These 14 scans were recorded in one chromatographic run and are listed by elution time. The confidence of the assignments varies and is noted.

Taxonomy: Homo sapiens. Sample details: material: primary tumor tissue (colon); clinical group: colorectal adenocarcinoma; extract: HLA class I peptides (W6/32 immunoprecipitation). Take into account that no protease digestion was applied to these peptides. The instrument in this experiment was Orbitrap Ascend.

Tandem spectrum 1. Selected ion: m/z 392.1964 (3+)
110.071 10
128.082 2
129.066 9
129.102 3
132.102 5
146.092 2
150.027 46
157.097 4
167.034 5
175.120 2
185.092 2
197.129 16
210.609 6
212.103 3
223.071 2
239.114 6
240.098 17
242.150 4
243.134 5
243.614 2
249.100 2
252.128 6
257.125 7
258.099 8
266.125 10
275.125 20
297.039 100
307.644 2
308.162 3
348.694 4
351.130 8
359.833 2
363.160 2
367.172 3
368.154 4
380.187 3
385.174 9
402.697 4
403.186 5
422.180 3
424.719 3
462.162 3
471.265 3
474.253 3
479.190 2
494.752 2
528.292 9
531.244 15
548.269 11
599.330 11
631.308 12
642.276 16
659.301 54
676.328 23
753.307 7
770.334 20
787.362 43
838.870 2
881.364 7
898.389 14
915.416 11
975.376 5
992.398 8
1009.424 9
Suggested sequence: unknown

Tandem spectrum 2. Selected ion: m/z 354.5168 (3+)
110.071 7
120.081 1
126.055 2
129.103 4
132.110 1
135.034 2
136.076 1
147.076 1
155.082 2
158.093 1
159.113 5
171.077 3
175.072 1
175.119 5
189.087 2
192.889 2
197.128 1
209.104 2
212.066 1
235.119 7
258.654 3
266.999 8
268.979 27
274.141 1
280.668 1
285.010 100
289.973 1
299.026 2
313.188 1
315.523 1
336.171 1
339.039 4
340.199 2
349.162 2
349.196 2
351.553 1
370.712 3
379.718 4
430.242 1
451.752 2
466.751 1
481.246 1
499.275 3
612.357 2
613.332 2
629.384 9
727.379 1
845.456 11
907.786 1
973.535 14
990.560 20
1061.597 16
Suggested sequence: ESSELGQRR
Certainty: 90%
PTMs: none
Order not shown by the fragments: G6-R8
Matched peaks:
110.071 7 ?
120.081 1 ?
126.055 2 ?
129.103 4 ?
132.110 1 ?
135.034 2 ?
136.076 1 ?
147.076 1 ?
155.082 2 ?
158.093 1 y1-17
159.113 5 ?
171.077 3 ?
175.072 1 ?
175.119 5 y1
189.087 2 a2
192.889 2 ?
197.128 1 ?
209.104 2 ?
212.066 1 ?
235.119 7 ?
258.654 3 y4^2
266.999 8 ?
268.979 27 ?
274.141 1 ?
280.668 1 ?
285.010 100 ?
289.973 1 ?
299.026 2 ?
313.188 1 ?
315.523 1 ?
336.171 1 ?
339.039 4 ?
340.199 2 ?
349.162 2 ?
349.196 2 ?
351.553 1 ?
370.712 3 y6-18^2
379.718 4 y6^2
430.242 1 ?
451.752 2 ?
466.751 1 y8^2
481.246 1 ?
499.275 3 y4-17
612.357 2 y5-17
613.332 2 ?
629.384 9 y5
727.379 1 ?
845.456 11 y7
907.786 1 ?
973.535 14 ?
990.560 20 ?
1061.597 16 ?

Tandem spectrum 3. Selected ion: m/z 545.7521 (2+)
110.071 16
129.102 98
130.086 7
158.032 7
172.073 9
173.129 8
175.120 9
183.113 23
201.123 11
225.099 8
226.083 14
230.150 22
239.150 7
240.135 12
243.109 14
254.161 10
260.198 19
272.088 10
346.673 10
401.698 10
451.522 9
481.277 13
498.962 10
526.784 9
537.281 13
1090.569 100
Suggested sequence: unidentified

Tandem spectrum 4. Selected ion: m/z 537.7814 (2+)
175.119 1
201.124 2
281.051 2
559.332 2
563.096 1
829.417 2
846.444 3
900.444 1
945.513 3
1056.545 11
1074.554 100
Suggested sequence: EVSAEVRER
Certainty: 90%
PTMs: none
Order not shown by the fragments: S3-E5, V6-E8
Matched peaks:
175.119 1 y1
201.124 2 a2
281.051 2 ?
559.332 2 y4
563.096 1 ?
829.417 2 y7-17
846.444 3 y7
900.444 1 b8
945.513 3 y8
1056.545 11 ?
1074.554 100 precursor

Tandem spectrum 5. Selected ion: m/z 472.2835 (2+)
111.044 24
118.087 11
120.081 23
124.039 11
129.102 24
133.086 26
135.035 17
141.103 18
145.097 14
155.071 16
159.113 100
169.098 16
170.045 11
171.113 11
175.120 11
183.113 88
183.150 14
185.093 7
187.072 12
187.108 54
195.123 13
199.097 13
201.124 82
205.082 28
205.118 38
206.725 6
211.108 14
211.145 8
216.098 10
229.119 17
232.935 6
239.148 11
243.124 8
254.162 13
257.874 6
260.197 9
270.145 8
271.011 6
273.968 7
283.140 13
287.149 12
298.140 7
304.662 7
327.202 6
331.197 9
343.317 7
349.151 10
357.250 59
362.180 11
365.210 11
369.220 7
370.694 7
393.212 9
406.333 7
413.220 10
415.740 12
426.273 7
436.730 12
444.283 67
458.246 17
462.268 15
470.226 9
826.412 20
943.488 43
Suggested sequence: no reliable match

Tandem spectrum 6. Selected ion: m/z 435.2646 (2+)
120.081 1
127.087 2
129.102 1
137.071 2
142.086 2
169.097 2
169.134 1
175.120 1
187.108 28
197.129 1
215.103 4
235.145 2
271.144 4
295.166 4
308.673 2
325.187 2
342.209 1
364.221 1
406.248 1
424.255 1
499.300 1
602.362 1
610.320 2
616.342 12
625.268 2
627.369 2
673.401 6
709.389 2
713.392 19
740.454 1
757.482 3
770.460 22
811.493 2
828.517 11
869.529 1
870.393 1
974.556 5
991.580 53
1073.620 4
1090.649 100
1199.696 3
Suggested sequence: VPAGVSLAR
Certainty: 85%
PTMs: none
Order not shown by the fragments: S6-A8
Matched peaks:
120.081 1 ?
127.087 2 ?
129.102 1 ?
137.071 2 ?
142.086 2 ?
169.097 2 ?
169.134 1 a2
175.120 1 y1
187.108 28 ?
197.129 1 b2
215.103 4 ?
235.145 2 ?
271.144 4 ?
295.166 4 ?
308.673 2 ?
325.187 2 b4
342.209 1 ?
364.221 1 ?
406.248 1 b5-18
424.255 1 b5
499.300 1 ?
602.362 1 y6
610.320 2 ?
616.342 12 ?
625.268 2 ?
627.369 2 ?
673.401 6 y7
709.389 2 ?
713.392 19 ?
740.454 1 ?
757.482 3 ?
770.460 22 y8
811.493 2 ?
828.517 11 ?
869.529 1 ?
870.393 1 ?
974.556 5 ?
991.580 53 ?
1073.620 4 ?
1090.649 100 ?
1199.696 3 ?
Apparently also in the isolation window: DVVYALKRQGR (3+), giving 215.10: b2; 757.48: y6; 828.52: y7; 991.58: y8; 1090.65: y9

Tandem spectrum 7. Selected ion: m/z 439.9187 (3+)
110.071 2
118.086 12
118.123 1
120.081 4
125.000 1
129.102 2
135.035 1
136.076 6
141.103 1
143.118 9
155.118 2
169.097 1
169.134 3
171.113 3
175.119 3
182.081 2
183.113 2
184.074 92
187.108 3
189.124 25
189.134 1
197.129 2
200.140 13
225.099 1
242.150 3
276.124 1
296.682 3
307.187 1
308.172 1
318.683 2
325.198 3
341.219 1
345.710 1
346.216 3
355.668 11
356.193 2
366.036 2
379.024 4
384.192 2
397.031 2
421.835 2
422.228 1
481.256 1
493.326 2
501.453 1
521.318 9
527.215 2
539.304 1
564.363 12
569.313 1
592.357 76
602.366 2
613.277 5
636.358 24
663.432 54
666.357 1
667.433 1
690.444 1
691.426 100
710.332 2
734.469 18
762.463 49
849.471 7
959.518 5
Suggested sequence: NIIQNVPVHQR
Certainty: 70%
Matched peaks:
110.071 2 H immonium
118.086 12 ?
118.123 1 ?
120.081 4 ?
125.000 1 ?
129.102 2 ?
135.035 1 ?
136.076 6 ?
141.103 1 ?
143.118 9 ?
155.118 2 ?
169.097 1 ?
169.134 3 ?
171.113 3 ?
175.119 3 y1
182.081 2 ?
183.113 2 ?
184.074 92 ?
187.108 3 ?
189.124 25 ?
189.134 1 ?
197.129 2 ?
200.140 13 a2
225.099 1 ?
242.150 3 ?
276.124 1 ?
296.682 3 ?
307.187 1 ?
308.172 1 ?
318.683 2 y5^2
325.198 3 ?
341.219 1 b3
345.710 1 ?
346.216 3 ?
355.668 11 ?
356.193 2 ?
366.036 2 ?
379.024 4 ?
384.192 2 ?
397.031 2 ?
421.835 2 ?
422.228 1 y3-18
481.256 1 ?
493.326 2 ?
501.453 1 ?
521.318 9 ?
527.215 2 ?
539.304 1 y4
564.363 12 ?
569.313 1 ?
592.357 76 ?
602.366 2 ?
613.277 5 ?
636.358 24 y5
663.432 54 ?
666.357 1 ?
667.433 1 ?
690.444 1 ?
691.426 100 ?
710.332 2 ?
734.469 18 ?
762.463 49 ?
849.471 7 y7
959.518 5 ?

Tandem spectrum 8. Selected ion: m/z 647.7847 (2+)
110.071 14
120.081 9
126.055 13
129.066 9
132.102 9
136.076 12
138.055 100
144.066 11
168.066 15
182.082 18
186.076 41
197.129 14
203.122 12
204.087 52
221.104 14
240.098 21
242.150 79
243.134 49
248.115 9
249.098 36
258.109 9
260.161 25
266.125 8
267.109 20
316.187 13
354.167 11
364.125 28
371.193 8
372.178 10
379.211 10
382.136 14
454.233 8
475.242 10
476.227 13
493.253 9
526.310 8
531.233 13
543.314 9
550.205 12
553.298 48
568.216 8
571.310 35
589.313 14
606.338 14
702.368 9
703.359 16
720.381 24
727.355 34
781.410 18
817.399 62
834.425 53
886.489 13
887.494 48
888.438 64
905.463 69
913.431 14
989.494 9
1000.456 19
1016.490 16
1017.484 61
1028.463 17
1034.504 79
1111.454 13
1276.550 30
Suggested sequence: EHDWPVHNNF
Certainty: 90%
PTMs: none
Order not shown by the fragments: E1-H2, P5-V6, H7-F10
Matched peaks:
110.071 14 H immonium
120.081 9 F immonium
126.055 13 ?
129.066 9 ?
132.102 9 ?
136.076 12 ?
138.055 100 ?
144.066 11 ?
168.066 15 ?
182.082 18 ?
186.076 41 ?
197.129 14 ?
203.122 12 ?
204.087 52 ?
221.104 14 ?
240.098 21 ?
242.150 79 ?
243.134 49 ?
248.115 9 ?
249.098 36 b2-18
258.109 9 ?
260.161 25 ?
266.125 8 ?
267.109 20 b2
316.187 13 ?
354.167 11 ?
364.125 28 b3-18
371.193 8 ?
372.178 10 ?
379.211 10 ?
382.136 14 b3
454.233 8 ?
475.242 10 ?
476.227 13 ?
493.253 9 ?
526.310 8 ?
531.233 13 y4
543.314 9 ?
550.205 12 b4-18
553.298 48 ?
568.216 8 b4
571.310 35 ?
589.313 14 ?
606.338 14 ?
702.368 9 ?
703.359 16 ?
720.381 24 ?
727.355 34 y6
781.410 18 ?
817.399 62 ?
834.425 53 ?
886.489 13 ?
887.494 48 ?
888.438 64 ?
905.463 69 ?
913.431 14 y7
989.494 9 ?
1000.456 19 ?
1016.490 16 ?
1017.484 61 ?
1028.463 17 y8
1034.504 79 ?
1111.454 13 ?
1276.550 30 ?
Apparently also in the isolation window: QHLNLNNAEQL (2+), giving 132.10: y1; 260.16: y2; 266.13: b2; 379.21: b3; 493.25: b4; 606.34: b5; 720.38: b6; 834.43: b7; 905.46: b8; 1034.50: b9

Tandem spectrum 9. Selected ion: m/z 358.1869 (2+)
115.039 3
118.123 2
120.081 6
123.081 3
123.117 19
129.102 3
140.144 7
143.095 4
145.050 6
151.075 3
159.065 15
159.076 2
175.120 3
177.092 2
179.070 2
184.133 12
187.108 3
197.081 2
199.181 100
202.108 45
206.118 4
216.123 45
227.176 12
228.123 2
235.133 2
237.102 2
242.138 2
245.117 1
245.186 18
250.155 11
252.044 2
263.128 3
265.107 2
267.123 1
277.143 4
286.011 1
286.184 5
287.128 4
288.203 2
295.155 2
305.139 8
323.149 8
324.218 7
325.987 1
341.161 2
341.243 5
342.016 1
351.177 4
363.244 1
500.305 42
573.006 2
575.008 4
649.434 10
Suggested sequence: not identified

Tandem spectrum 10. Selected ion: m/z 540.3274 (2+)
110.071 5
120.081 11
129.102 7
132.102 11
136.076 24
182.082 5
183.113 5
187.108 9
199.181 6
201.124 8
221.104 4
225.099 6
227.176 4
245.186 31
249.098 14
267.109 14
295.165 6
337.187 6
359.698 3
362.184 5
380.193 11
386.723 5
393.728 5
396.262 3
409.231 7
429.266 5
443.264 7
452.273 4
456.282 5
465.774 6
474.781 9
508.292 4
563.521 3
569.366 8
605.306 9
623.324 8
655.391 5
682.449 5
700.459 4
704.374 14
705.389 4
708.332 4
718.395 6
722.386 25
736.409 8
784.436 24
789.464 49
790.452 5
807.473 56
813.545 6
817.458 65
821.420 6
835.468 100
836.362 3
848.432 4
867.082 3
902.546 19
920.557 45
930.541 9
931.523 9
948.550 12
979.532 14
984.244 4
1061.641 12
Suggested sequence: EHLKDVILL
Certainty: 99%
PTMs: none
Order not shown by the fragments: E1-H2, D5-V6
Matched peaks:
110.071 5 H immonium
120.081 11 ?
129.102 7 ?
132.102 11 y1
136.076 24 ?
182.082 5 ?
183.113 5 ?
187.108 9 ?
199.181 6 ?
201.124 8 ?
221.104 4 ?
225.099 6 ?
227.176 4 y2-18
245.186 31 y2
249.098 14 b2-18
267.109 14 b2
295.165 6 ?
337.187 6 ?
359.698 3 ?
362.184 5 b3-18
380.193 11 b3
386.723 5 ?
393.728 5 ?
396.262 3 ?
409.231 7 b7-18^2
429.266 5 ?
443.264 7 ?
452.273 4 ?
456.282 5 LKDV internal
465.774 6 b8-18^2
474.781 9 b8^2
508.292 4 b4
563.521 3 ?
569.366 8 ?
605.306 9 b5-18
623.324 8 ?
655.391 5 ?
682.449 5 y6-18
700.459 4 y6
704.374 14 b6-18
705.389 4 ?
708.332 4 ?
718.395 6 ?
722.386 25 b6
736.409 8 ?
784.436 24 ?
789.464 49 ?
790.452 5 ?
807.473 56 a7
813.545 6 y7
817.458 65 b7-18
821.420 6 ?
835.468 100 b7
836.362 3 ?
848.432 4 ?
867.082 3 ?
902.546 19 ?
920.557 45 a8
930.541 9 b8-18
931.523 9 b8-17
948.550 12 b8
979.532 14 ?
984.244 4 ?
1061.641 12 ?

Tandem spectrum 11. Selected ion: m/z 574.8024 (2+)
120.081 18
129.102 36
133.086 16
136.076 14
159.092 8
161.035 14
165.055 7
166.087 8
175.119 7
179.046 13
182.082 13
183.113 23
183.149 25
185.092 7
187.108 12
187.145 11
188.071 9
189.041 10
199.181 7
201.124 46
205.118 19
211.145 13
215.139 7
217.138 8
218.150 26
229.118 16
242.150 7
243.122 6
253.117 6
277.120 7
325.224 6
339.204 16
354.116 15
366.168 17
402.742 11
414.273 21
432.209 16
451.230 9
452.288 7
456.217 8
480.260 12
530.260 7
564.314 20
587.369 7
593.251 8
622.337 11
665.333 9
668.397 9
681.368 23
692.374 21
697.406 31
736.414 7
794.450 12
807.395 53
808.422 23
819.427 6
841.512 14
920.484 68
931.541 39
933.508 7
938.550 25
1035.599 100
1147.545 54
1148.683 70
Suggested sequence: EVIDQLREF
Certainty: 98%
PTMs: none
Order not shown by the fragments: E1-V2, R7-E8
Matched peaks:
120.081 18 F immonium
129.102 36 ?
133.086 16 ?
136.076 14 ?
159.092 8 ?
161.035 14 ?
165.055 7 ?
166.087 8 y1
175.119 7 ?
179.046 13 ?
182.082 13 ?
183.113 23 ?
183.149 25 ?
185.092 7 ?
187.108 12 ?
187.145 11 ?
188.071 9 ?
189.041 10 ?
199.181 7 ?
201.124 46 a2
205.118 19 ?
211.145 13 ?
215.139 7 ?
217.138 8 ?
218.150 26 ?
229.118 16 b2
242.150 7 ?
243.122 6 ?
253.117 6 ?
277.120 7 y2-18
325.224 6 ?
339.204 16 ?
354.116 15 ?
366.168 17 ?
402.742 11 ?
414.273 21 ?
432.209 16 ?
451.230 9 y3
452.288 7 ?
456.217 8 ?
480.260 12 ?
530.260 7 ?
564.314 20 y4
587.369 7 ?
593.251 8 ?
622.337 11 ?
665.333 9 ?
668.397 9 ?
681.368 23 ?
692.374 21 y5
697.406 31 ?
736.414 7 ?
794.450 12 ?
807.395 53 y6
808.422 23 ?
819.427 6 ?
841.512 14 ?
920.484 68 y7
931.541 39 ?
933.508 7 ?
938.550 25 ?
1035.599 100 ?
1147.545 54 ?
1148.683 70 ?
Apparently also in the isolation window: IPIQPWPVKA (2+), giving 211.15: b2; 218.15: y2; 414.27: y4; 452.29: b4; 697.41: y6; 931.54: b8; 938.55: y8; 1035.60: y9

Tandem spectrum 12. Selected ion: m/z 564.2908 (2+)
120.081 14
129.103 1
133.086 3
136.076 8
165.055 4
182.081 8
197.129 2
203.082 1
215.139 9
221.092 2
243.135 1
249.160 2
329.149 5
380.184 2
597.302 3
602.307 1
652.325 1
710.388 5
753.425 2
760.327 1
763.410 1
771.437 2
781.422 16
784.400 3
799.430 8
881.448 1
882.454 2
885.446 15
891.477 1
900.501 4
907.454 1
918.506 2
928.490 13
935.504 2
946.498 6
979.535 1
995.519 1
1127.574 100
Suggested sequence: ELTDRLAFY
Certainty: 90%
PTMs: none
Order not shown by the fragments: E1-L2, D4-A7
Matched peaks:
120.081 14 F immonium
129.103 1 ?
133.086 3 ?
136.076 8 Y immonium
165.055 4 ?
182.081 8 y1
197.129 2 ?
203.082 1 ?
215.139 9 a2
221.092 2 ?
243.135 1 b2
249.160 2 ?
329.149 5 y2
380.184 2 ?
597.302 3 b5-18
602.307 1 ?
652.325 1 ?
710.388 5 b6-18
753.425 2 ?
760.327 1 ?
763.410 1 ?
771.437 2 a7
781.422 16 b7-18
784.400 3 y6
799.430 8 b7
881.448 1 ?
882.454 2 ?
885.446 15 y7
891.477 1 ?
900.501 4 ?
907.454 1 ?
918.506 2 a8
928.490 13 b8-18
935.504 2 ?
946.498 6 b8
979.535 1 ?
995.519 1 ?
1127.574 100 precursor

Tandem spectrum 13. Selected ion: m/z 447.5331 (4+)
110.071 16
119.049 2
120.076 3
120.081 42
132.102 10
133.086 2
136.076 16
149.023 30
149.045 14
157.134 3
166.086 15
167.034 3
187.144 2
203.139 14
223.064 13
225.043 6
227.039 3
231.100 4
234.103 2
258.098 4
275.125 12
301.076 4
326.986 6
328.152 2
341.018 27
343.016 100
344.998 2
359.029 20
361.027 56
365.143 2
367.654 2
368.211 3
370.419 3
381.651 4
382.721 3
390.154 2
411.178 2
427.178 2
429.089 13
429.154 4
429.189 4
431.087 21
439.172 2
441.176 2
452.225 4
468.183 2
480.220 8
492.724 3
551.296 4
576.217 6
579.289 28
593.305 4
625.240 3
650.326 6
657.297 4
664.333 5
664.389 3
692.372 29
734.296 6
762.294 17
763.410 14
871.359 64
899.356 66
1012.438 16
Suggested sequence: unassigned
Some peaks fit a peptide that may have been co-isolated: HHADDWHLYF (3+), giving 166.09: y1; 275.13: b2; 576.22: b5; 579.29: y4; 762.29: b6; 899.36: b7; 1012.44: b8

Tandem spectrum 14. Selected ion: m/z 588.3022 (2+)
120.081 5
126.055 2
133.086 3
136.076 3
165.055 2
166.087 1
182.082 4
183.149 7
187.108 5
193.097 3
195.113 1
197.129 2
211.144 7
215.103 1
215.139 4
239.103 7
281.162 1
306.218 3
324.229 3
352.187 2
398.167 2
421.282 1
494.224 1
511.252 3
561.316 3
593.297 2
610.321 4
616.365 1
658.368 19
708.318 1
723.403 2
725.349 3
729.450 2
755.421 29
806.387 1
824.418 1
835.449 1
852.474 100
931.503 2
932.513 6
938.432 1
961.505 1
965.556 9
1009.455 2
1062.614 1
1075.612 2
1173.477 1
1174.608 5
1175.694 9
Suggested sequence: DVPEGNIVIGY
Certainty: 90%
PTMs: none
Order not shown by the fragments: D1-V2, P3-I7
Matched peaks:
120.081 5 ?
126.055 2 ?
133.086 3 ?
136.076 3 Y immonium
165.055 2 ?
166.087 1 ?
182.082 4 y1
183.149 7 ?
187.108 5 a2
193.097 3 ?
195.113 1 ?
197.129 2 ?
211.144 7 ?
215.103 1 b2
215.139 4 ?
239.103 7 y2
281.162 1 ?
306.218 3 ?
324.229 3 ?
352.187 2 y3
398.167 2 ?
421.282 1 ?
494.224 1 ?
511.252 3 ?
561.316 3 ?
593.297 2 ?
610.321 4 ?
616.365 1 ?
658.368 19 ?
708.318 1 b7-17
723.403 2 ?
725.349 3 b7
729.450 2 ?
755.421 29 ?
806.387 1 ?
824.418 1 b8
835.449 1 ?
852.474 100 ?
931.503 2 ?
932.513 6 ?
938.432 1 ?
961.505 1 y9
965.556 9 ?
1009.455 2 ?
1062.614 1 ?
1075.612 2 ?
1173.477 1 ?
1174.608 5 ?
1175.694 9 ?